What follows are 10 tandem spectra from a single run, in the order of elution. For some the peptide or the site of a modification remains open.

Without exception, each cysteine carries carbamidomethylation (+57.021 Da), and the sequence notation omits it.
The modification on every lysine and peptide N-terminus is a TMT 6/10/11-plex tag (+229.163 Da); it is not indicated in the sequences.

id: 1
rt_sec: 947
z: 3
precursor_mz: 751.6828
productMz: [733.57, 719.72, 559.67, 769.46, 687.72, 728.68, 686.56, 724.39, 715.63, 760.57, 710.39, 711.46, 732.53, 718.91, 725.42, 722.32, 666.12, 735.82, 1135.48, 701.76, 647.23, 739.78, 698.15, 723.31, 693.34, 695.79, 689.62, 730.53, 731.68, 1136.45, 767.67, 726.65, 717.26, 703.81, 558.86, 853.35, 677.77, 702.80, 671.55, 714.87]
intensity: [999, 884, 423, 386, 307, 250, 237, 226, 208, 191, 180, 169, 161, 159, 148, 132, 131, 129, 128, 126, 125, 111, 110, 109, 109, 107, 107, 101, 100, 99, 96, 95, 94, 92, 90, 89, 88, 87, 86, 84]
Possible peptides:
1) RCEEAQN[Deamidated]GSQSEVSASQR [0.65]
Identified fragments:
559.67  b7²⁺
1135.48  y11
647.23  y6 or a3
695.79  b10²⁺
1136.45  y11 isotope
853.35  b13²⁺

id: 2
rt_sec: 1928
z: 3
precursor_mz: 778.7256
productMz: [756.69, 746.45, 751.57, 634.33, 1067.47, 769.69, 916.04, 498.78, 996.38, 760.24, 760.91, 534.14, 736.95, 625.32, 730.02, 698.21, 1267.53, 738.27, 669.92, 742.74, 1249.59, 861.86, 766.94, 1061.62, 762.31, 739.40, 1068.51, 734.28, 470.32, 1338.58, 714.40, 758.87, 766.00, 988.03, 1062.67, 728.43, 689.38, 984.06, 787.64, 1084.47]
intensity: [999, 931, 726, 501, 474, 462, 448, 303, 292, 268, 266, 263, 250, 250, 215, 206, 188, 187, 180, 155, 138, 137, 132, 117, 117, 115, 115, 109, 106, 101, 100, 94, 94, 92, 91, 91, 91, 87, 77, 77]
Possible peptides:
1) GSPGADGPAGAP[Oxidation]GTP[Oxidation]GPQGIAGQR [0.30]
2) GSPGADGPAGAP[Oxidation]GTPGP[Oxidation]QGIAGQR [0.05]
Identified fragments, taking the likeliest candidate:
634.33  y13²⁺
1067.47  b11
498.78  y10²⁺ or b10²⁺
996.38  y10 or b10
625.32  y13-H2O²⁺
698.21  y15²⁺
1267.53  y13
669.92  y14²⁺ or b14²⁺
1068.51  b11 isotope
734.28  y16²⁺
470.32  b9²⁺
1338.58  y14 or b14
714.40  b6
988.03  b21²⁺
689.38  y15-H2O²⁺

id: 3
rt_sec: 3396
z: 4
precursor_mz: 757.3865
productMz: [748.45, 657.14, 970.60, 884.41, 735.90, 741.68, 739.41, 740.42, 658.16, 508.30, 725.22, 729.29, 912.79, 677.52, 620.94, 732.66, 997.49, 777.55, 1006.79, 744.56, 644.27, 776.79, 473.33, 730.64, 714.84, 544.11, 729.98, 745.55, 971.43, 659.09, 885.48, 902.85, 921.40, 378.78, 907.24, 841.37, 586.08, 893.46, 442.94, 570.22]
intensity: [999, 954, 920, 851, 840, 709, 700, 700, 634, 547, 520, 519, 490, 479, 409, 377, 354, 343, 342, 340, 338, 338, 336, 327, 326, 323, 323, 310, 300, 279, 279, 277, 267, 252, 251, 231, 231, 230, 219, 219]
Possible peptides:
1) ENALVQMADGSQAQLAM[Oxidation]SHLN[Deamidated]GHK via the M+1 peak [0.30]
Identified fragments:
657.14  b4
970.60  y16²⁺
884.41  b6 or y14²⁺
912.79  y15²⁺
776.79  y12²⁺
473.33  b2
714.84  y18³⁺
544.11  b3
378.78  b5²⁺
841.37  y13²⁺
893.46  b15²⁺
442.94  b6²⁺
570.22  y3

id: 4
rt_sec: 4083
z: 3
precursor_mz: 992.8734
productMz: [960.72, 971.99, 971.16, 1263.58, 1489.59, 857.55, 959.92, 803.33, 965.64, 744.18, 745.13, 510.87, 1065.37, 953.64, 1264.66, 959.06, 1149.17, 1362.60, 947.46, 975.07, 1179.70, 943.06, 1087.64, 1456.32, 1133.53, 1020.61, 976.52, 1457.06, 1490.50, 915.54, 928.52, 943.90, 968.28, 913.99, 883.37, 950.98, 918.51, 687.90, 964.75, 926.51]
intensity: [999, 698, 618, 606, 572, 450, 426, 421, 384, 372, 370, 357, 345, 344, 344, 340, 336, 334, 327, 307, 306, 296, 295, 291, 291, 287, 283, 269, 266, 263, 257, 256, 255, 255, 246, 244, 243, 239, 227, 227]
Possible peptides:
1) VIPSQEHLSGPLPEPFTN[Deamidated]GEIQK [0.90]
Order not fixed by the main ion series: V1-E6, S9-P11, P13-E14, P15-T17, G19-K23
Identified fragments:
1263.58  y9
1489.59  y11
857.55  b14²⁺
803.33  y5
744.18  b12²⁺
510.87  b7²⁺
1264.66  y9 isotope
1087.64  b18²⁺
1133.53  b8
1020.61  b7
1490.50  y11 isotope
883.37  b6
918.51  y6
687.90  b11²⁺

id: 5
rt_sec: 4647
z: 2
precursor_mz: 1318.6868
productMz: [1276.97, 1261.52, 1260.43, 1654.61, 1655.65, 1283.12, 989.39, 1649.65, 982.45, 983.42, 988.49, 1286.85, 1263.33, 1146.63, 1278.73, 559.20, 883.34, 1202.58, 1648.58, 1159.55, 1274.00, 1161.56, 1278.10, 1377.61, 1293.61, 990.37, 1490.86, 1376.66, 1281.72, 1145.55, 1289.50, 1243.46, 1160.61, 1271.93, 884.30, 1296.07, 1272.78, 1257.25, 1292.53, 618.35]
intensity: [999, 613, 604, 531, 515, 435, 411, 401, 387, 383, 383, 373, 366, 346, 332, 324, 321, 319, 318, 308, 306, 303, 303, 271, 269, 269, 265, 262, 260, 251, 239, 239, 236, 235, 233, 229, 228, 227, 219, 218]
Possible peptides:
1) EEAPNLVYMVTGNPASDEIK via the M+1 peak [0.85]
2) EEAPN[Deamidated]LVYMVTGNPASDEIK [0.10]
3) EEAPNLVYMVTGN[Deamidated]PASDEIK [0.05]
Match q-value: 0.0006
Order not fixed by the main ion series: E1-A3, P4-L6, M9-V10, G12-N13, P14-D17, E18-K20
Identified fragments, taking the likeliest candidate:
1260.43  y10
982.45  b7
988.49  y7
559.20  b3
883.34  b6
1159.55  y9
1490.86  y12
1145.55  b8
1160.61  y9 isotope
884.30  b6 isotope
618.35  y3

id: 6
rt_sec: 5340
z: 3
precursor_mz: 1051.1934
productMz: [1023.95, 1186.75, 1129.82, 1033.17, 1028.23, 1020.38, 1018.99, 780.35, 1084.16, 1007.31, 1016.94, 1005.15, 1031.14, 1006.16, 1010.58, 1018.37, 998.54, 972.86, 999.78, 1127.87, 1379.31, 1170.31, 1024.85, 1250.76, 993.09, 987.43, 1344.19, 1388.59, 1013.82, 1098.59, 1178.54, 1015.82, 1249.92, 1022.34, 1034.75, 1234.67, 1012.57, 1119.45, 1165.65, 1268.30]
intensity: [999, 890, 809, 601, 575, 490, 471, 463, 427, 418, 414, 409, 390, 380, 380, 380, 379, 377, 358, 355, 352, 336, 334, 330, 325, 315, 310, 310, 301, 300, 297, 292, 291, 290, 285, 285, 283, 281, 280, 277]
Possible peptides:
1) AVEFQEAQAYAEDNSLLFMETSAK via the M+1 peak [0.55]
Identified fragments:
998.54  b16²⁺
1388.59  b23²⁺
1249.92  b20-H2O²⁺
1119.45  b18-H2O²⁺

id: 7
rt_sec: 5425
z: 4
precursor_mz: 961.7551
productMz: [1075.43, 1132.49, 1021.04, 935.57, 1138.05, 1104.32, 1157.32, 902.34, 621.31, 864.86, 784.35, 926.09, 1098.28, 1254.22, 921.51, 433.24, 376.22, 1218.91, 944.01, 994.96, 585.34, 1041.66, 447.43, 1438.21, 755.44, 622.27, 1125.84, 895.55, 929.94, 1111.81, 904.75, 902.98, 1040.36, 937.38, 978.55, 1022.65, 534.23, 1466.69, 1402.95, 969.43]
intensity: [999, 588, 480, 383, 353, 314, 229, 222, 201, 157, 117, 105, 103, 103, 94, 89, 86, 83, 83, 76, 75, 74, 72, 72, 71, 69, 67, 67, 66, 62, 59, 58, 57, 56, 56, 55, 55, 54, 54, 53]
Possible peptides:
1) FGAFHSPALEDADFDGKPMVLVAGQYSTGK via the M+1 peak [0.90]
Order not fixed by the main ion series: F1-K17, P18-L21
Identified fragments:
1132.49  b17²⁺
935.57  b22³⁺
1138.05  b28³⁺
1104.32  b27³⁺
902.34  b21³⁺
621.31  y4
784.35  y5
433.24  y2
376.22  y1
1438.21  b23²⁺
622.27  y4 isotope
1040.36  y8
534.23  y3
1466.69  b24²⁺
969.43  y7

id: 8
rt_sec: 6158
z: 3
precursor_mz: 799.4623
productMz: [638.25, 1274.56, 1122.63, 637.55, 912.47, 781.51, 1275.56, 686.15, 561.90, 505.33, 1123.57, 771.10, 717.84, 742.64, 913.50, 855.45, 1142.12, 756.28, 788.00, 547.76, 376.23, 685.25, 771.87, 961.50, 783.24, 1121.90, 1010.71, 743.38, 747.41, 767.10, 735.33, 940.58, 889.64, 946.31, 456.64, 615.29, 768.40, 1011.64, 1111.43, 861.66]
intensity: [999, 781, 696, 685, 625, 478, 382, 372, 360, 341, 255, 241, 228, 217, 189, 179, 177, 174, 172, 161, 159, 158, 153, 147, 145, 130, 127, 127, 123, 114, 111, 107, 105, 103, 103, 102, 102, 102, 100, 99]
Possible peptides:
1) QLTLLGGPIPN[Deamidated]TGAALDFVLR [0.75]
Identified fragments:
638.25  y12²⁺
1274.56  y12
1122.63  b9
912.47  b7
1275.56  y12 isotope
561.90  b9²⁺
505.33  b8²⁺
1123.57  b9 isotope
742.64  y14²⁺
913.50  b7 isotope
855.45  b6
685.25  b4 or y13-H2O²⁺
961.50  y9
747.41  b13²⁺
1111.43  b20²⁺

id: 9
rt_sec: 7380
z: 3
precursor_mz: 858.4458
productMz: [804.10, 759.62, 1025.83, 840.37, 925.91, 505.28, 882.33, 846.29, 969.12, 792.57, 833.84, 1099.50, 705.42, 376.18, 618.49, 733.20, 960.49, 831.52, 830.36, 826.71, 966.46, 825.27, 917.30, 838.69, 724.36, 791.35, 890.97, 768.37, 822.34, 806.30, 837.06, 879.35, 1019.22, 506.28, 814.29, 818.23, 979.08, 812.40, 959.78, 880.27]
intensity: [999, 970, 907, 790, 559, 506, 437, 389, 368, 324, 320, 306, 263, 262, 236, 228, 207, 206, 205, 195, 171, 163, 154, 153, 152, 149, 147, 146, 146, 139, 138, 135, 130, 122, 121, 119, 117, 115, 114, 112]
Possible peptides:
1) LPEQTAPAASAGSQEQASQDK via the M+1 peak [0.30]
2) YILANVGDQFCQLVMSEK [0.10]
Identified fragments, taking the likeliest candidate:
804.10  y14²⁺
1099.50  b20²⁺
376.18  y1
733.20  y12²⁺
966.46  b7
768.37  y13²⁺

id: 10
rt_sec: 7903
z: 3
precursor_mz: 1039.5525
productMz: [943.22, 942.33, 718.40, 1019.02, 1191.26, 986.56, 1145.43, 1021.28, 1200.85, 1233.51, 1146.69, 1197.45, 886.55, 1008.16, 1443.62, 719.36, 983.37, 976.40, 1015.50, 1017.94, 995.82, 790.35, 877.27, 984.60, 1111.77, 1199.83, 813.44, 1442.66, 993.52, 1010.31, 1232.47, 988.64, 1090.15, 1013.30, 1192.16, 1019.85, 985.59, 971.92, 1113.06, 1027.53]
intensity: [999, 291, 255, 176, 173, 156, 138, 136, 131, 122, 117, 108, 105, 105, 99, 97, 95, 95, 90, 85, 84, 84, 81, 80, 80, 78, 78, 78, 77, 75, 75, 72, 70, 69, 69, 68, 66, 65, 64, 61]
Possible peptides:
1) AEVVDQQDNTLSLQLSTPASAPIGLYR via the M+1 peak [0.50]
Identified fragments:
942.33  b15²⁺
718.40  y6
1145.43  y11
719.36  y6 isotope
1111.77  b19-H2O²⁺
1199.83  b21²⁺
1442.66  b11
1232.47  y12

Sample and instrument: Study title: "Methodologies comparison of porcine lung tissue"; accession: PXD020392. Species of origin: Sus scrofa domesticus. The study compares lung proteomes of control pigs and pigs that breathed hydrogen sulfide, using this as a test case for MS2, SPS-MS3 and real-time-search MS3 acquisition of TMT-labelled peptides. All conditions are pooled in one TMT 11-plex, so each run holds a mix of control and H2S samples and differs only in acquisition method. Lung proteins extracted by boiling in SDS/NP-40 lysis buffer, BCA and in-gel quantitation, TMT 11-plex labelling, peptide fractionation, Orbitrap LC-MS with MS2, SPS-MS3 or RTS-MS3 acquisition. The sample: material: lung tissue; tmt mix: control and hydrogen sulfide inhalation lung samples; fraction: fraction 4. The proteins were cleaved with trypsin. For these measurements the instrument was Orbitrap Fusion Lumos and fragmentation was done by CID. Fragment masses are of low resolution, good to about 0.5 m/z.